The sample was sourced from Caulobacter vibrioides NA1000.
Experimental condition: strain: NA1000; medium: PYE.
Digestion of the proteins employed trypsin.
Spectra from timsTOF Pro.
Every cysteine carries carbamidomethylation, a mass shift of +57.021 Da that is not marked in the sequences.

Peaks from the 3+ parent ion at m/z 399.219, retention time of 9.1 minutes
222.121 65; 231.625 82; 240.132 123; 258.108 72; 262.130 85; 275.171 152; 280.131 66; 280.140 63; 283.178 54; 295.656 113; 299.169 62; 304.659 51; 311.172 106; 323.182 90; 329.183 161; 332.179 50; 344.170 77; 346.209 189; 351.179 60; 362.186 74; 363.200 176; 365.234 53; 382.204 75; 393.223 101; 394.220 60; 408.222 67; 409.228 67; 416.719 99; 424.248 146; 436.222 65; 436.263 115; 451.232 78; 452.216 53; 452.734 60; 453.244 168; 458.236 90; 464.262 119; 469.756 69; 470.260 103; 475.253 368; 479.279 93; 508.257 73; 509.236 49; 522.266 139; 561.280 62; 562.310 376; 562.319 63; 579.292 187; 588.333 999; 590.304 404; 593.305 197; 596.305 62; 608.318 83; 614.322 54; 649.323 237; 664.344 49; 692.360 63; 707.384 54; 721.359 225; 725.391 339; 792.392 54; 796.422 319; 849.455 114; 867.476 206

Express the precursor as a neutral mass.
1194.635 Da, where the mass equals 3 times (m/z − 1.00728).

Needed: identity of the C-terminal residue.
Lysine [K].

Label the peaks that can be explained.
| m/z | ion |
|---|---|
| 240.132 | b2-H2O |
| 258.108 | int(EAG) |
| 275.171 | y3 |
| 280.140 | int(AAH) |
| 295.656 | b6-H2O++ |
| 304.659 | b6++ |
| 311.172 | b3-H2O |
| 329.183 | b3 |
| 346.209 | y4 |
| 351.179 | int(AAAH) |
| 363.200 | y7++ |
| 382.204 | b4-H2O |
| 393.223 | parent-H2O+++ |
| 416.719 | b8-H2O++ |
| 451.232 | int(AHLE) |
| 452.734 | b9-NH3++ |
| 453.244 | b5-H2O |
| 469.756 | y10++ |
| 475.253 | y5 |
| 588.333 | y6 |
| 590.304 | b6-H2O |
| 608.318 | b6 |
| 707.384 | y7-H2O |
| 725.391 | y7 |
| 796.422 | y8 |
| 849.455 | y9-H2O |
| 867.476 | y9 |

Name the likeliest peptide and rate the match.
EKAAAHLEAGAK (99%)